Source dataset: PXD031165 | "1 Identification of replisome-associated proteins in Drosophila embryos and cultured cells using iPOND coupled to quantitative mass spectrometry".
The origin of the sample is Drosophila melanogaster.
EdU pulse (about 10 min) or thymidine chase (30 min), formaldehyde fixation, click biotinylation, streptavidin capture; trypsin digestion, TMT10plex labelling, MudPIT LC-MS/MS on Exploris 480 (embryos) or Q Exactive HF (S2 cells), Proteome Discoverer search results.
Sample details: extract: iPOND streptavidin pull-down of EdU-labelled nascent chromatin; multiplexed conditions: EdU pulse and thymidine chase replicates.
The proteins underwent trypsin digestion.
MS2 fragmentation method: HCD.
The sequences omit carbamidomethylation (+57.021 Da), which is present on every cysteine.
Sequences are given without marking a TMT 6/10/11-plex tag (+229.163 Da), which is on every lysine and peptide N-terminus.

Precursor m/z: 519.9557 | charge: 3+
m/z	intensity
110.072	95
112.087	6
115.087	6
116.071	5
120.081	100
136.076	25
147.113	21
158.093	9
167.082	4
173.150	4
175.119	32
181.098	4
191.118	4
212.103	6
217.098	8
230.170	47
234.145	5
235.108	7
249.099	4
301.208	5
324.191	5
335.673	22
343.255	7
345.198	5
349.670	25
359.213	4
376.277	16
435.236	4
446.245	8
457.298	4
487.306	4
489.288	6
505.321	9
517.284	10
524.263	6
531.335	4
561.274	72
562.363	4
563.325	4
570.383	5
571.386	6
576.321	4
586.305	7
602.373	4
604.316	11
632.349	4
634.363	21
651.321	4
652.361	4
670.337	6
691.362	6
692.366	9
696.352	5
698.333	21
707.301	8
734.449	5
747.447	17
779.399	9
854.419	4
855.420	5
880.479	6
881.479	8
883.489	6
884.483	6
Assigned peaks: 110.072 = immonium H | 561.274 = b3 | 230.170 = cleaved tag | 349.670 = b4(2+) | 698.333 = b4 | 634.363 = y3 | 747.447 = y4 | 376.277 = y1 | 505.321 = y2 | 446.245 = b2 | 670.337 = a4 | 487.306 = y2-H2O | 359.213 = b1
Match: ESDHLLEEK
Confidence: very strong, 99%
Theoretical neutral mass: 1556.8452 Da
Error: +0.1 ppm
Cleavages seen: 8 of 8
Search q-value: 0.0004
From protein: FGFR1 oncogene partner 2 homolog (Fgop2, Q9VM65)
Position in protein: 193-201
Neutral mass: 1556.845 Da
Order not fixed by the main ion series: none